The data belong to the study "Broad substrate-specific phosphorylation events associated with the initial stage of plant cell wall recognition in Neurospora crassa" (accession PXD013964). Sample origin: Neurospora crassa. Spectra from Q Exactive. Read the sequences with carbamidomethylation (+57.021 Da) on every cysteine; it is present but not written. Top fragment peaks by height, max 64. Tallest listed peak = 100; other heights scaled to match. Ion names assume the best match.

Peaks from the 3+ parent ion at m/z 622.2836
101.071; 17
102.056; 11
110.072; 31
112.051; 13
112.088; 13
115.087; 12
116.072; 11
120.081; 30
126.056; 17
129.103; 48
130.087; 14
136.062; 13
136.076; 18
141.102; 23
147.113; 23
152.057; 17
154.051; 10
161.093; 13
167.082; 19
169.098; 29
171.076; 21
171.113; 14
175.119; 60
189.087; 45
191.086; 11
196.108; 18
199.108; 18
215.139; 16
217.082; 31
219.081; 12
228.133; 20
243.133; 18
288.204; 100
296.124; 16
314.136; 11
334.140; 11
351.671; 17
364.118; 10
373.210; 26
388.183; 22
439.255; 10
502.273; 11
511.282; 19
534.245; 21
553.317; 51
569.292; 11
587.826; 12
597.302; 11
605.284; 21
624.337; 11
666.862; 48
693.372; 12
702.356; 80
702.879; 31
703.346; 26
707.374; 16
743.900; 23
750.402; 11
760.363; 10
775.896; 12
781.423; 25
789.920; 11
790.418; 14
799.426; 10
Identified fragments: no ion series assigned
Top hit: unknown